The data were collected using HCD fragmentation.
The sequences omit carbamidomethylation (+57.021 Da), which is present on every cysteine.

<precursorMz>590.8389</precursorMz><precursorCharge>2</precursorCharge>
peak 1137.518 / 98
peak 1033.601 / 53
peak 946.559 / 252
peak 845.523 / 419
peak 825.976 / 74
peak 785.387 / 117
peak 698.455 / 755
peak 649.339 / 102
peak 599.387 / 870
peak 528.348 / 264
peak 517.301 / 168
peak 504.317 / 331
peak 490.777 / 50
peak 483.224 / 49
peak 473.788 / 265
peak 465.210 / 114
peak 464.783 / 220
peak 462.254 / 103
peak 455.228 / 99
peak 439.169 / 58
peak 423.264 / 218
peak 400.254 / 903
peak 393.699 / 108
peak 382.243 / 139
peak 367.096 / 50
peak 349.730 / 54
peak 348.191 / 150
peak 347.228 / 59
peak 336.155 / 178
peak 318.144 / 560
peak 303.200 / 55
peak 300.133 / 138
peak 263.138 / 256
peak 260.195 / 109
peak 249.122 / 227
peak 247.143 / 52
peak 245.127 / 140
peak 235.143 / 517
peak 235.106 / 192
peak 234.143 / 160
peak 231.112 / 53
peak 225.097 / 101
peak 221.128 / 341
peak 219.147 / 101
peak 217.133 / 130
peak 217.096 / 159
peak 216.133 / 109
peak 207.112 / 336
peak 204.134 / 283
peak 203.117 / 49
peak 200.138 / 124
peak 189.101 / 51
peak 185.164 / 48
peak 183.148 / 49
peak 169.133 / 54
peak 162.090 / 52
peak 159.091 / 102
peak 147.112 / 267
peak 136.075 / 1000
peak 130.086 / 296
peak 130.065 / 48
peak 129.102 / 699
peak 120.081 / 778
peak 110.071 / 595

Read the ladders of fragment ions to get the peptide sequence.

Neutral precursor mass: 1179.663 Da, from m/z 590.8389 at charge 2+.

y fragments, read from the C-terminus, starting with one water and one proton (19.018):
y1 147.112: +128.094 = K
y2 204.134: +57.022 = G
y3 303.200: +99.066 = V
y4 400.254: +97.054 = P
y5 528.348: +128.094 = K
y6 599.387: +71.039 = A
y7 698.455: +99.068 = V
y8 845.523: +147.068 = F
y10 1033.601: +188.078 = a gap consistent with G + M, or S + T
MH+ - last y ion: 147.07 = F

Take a proton (1.007) as the start and read the b series from the N-terminus:
b2 235.106: +234.099 = a gap consistent with A + Y, or F + S, or H + P
b3 336.155: +101.049 = T
b4 483.224: +147.069 = F

The complement of y 1033.601 lies 87.03 from b 235.106: S

Record: peptide FSTFVAKPVGK, matched; mass 1179.665 Da, calculated.

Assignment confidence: secure
Assigned peaks: 120.081 (imm. F), 129.102 (y1-18), 130.086 (y1-17), 147.112 (y1), 200.138 (internal AK), 204.134 (y2), 207.112 (a2), 217.096 (b2-18), 219.147 (internal FV-28), 221.128 (internal TF-28), 231.112 (internal TF-18), 235.106 (b2), 247.143 (internal FV), 249.122 (internal TF), 303.200 (y3), 318.144 (b3-18), 336.155 (b3), 348.191 (internal TFV), 349.730 (y7^2), 382.243 (y4-18), 400.254 (y4), 423.264 (y8^2), 455.228 (a4), 464.783 (y9-18^2), 465.210 (b4-18), 473.788 (y9^2), 483.224 (b4), 517.301 (y10^2), 528.348 (y5), 599.387 (y6), 698.455 (y7), 845.523 (y8), 1033.601 (y10)